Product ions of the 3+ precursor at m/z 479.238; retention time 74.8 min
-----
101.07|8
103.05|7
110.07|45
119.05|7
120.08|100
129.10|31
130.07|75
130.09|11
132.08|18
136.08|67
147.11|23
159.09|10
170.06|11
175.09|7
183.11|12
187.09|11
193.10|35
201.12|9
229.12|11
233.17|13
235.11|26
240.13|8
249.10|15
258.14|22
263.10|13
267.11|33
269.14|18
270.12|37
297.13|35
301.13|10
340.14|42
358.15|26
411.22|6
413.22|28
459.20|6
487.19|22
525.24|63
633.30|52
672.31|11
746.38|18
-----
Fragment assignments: y1 +K (147.11) | y3 +HE (413.22) | y5 +GY (633.30) | y6 +I (746.38) | y1-H2O (129.10) | y1-NH3 (130.09) | y2-H2O (258.14) | b2-H2O (297.13) | b4-H2O (525.24) | b5-H2O (672.31) | a1 (101.07) | int. ID-CO (201.12) | int. ID (229.12) | int. DF-CO (235.11) | int. HE-H2O (249.10) | int. DF (263.10) | int. HE (267.11) | int. YH (301.13) | int. GYH (358.15) | int. GYHE (487.19) | H immonium (110.07) | F immonium (120.08) | Y immonium (136.08) | W immonium (159.09)
Interpretation: QWIDFIGYHEK [90%]
Mods: none | Elemental formula: C69H94N16O18 | Matched intensity: 69% | Backbone bonds with an ion: 4 of 10 | From protein: DinB-like domain-containing protein (BG04_2622, A0A0B6AGR0) | Position in protein: 137-147 | Organism: Priestia megaterium | Stretches of unproven order: Q1-F5, G7-Y8, H9-E10

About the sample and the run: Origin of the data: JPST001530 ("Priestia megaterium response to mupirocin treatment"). The analysed material came from Priestia megaterium NBRC 15308 = ATCC 14581. The sample: strain: NBRC 15308 (ATCC 14581). The proteins underwent trypsin digestion. The experiment used Q Exactive as its mass spectrometer.